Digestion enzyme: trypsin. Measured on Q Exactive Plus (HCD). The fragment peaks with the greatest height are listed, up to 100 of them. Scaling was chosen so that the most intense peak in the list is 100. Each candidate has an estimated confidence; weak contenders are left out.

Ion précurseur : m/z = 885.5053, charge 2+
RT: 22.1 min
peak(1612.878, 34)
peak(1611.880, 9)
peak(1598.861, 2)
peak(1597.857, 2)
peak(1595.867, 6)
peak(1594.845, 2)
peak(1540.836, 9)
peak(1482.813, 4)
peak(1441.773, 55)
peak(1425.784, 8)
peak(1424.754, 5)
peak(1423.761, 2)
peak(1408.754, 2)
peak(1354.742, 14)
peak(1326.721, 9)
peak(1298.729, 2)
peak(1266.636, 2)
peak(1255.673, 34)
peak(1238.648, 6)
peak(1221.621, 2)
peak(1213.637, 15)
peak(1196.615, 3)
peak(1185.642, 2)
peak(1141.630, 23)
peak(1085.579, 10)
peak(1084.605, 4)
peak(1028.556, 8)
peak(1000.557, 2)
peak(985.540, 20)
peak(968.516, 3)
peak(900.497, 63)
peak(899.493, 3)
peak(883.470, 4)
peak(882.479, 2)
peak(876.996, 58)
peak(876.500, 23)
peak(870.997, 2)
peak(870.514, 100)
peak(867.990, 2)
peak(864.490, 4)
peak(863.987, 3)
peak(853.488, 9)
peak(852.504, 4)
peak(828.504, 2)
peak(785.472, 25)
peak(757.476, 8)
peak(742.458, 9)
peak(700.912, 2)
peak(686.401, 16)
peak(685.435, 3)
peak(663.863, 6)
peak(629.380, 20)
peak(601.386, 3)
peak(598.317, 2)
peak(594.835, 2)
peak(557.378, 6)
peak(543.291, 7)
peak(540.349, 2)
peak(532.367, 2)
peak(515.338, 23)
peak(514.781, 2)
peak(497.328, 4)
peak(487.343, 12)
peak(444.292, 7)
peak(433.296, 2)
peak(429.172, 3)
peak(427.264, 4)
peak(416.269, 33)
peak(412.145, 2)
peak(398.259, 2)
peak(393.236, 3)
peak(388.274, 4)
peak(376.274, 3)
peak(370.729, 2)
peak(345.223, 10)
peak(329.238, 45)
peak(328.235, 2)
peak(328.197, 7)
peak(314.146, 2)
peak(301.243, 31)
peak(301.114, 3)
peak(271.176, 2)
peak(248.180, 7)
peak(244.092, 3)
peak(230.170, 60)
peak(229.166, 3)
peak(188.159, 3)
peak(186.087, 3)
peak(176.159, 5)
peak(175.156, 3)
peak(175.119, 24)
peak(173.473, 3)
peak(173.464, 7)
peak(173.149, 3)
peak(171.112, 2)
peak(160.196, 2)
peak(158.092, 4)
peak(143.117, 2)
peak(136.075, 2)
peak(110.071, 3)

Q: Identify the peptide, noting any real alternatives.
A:
#1 [TMT6plex]-VSVNGVDQGQLVGIR (prob. 99%)

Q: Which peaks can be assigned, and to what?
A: 870.514 = y8, 900.497 = b7, 230.170 = tag ion, 876.996 = parent-NH3^2, 1441.773 = y14, 329.238 = b1, 1255.673 = y12, 416.269 = b2, 301.243 = a1, 785.472 = b6, 175.119 = y1, 515.338 = b3, 876.500 = parent-H2O^2, 1141.630 = y11, 985.540 = y9, 629.380 = b4, 686.401 = b5, 1213.637 = b10, 1354.742 = y13, 487.343 = a3, 345.223 = y3, 1085.579 = b9, 742.458 = y7, 1326.721 = b11, 853.488 = y8-NH3, 1028.556 = b8, 1425.784 = b12, 757.476 = a6, 328.197 = y3-NH3, 444.292 = y4, 1238.648 = y12-NH3, 557.378 = y5, 1424.754 = y14-NH3, 1482.813 = b13, 158.092 = y1-NH3, 427.264 = y4-NH3, 883.470 = b7-NH3, 497.328 = b3-H2O, 1084.605 = y10, 388.274 = a2, 244.092 = int. DQ, 685.435 = y6, 1196.615 = b10-NH3, 429.172 = int. DQGQ, 968.516 = y9-NH3, 601.386 = a4, 186.087 = int. QG, 301.114 = int. DQG, 1423.761 = y14-H2O, 171.112 = int. GI, 271.176 = y2-NH3, 398.259 = b2-H2O, 882.479 = b7-H2O, 540.349 = y5-NH3, 1408.754 = b12-NH3, 143.117 = int. GI-CO, 314.146 = int. QGQ, 1298.729 = a11, 1185.642 = a10, 1000.557 = a8

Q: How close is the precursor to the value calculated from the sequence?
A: The error is -2.1 ppm, given a calculated m/z of 885.5072.

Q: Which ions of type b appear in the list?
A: b1, b2, b3, b4, b5, b6, b7, b8, b9, b10, b11, b12 and b13.

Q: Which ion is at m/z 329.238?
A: m/z 329.238 is assigned as b1, that is, the first residue (V), charge 1+.

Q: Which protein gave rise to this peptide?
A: lytic cellulose monooxygenase (C4-dehydrogenating) (CTHT_0000930, G0RYX6, Chaetomium thermophilum), residues 22 to 36.